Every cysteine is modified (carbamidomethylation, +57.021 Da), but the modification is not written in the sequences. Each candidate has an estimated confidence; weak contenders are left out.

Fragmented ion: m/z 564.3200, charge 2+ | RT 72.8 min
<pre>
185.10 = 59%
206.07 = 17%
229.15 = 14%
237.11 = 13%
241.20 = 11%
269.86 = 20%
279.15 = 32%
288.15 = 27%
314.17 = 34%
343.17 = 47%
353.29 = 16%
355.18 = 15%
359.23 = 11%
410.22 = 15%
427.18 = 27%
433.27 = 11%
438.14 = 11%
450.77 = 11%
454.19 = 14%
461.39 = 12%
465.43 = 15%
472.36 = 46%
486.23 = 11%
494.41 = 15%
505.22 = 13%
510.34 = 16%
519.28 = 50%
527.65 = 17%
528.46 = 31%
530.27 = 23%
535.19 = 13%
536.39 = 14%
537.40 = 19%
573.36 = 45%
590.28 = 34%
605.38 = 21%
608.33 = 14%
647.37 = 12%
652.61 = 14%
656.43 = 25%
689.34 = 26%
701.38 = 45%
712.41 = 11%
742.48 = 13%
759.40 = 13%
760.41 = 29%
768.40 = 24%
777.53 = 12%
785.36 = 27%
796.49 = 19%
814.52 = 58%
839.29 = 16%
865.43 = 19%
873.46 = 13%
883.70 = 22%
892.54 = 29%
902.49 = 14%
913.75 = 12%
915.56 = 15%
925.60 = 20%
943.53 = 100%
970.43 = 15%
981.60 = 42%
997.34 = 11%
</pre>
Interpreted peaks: b(2)+ 185.10, y(2)-NH3+ 229.15, b(3)+ 314.17, y(3)+ 343.17, b(4)+ 427.18, y(4)+ 472.36, b(5)-H2O+ 537.40, y(5)+ 573.36, b(6)+ 656.43, y(6)+ 701.38, b(7)-NH3+ 768.40, b(7)+ 785.36, y(7)-H2O+ 796.49, y(7)+ 814.52, b(8)-NH3+ 865.43, y(8)+ 943.53, b(9)+ 981.60
Proposed peptides: {"AIELQTEPVK": "99%"}
Explained intensity: 44%
Backbone bonds with an ion: 7 of 9
Order not fixed by the main ion series: A1-I2, P8-V9

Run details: The sample originates from Leishmania donovani. Conditions of this sample: strain: HU3; material: promastigote cells; time: mid-logarithmic growth phase; medium: RPMI with 10% fetal bovine serum and hemin. Cleaved with trypsin. Instrument: LTQ Orbitrap Velos. Fragment tolerance: 0.5 m/z.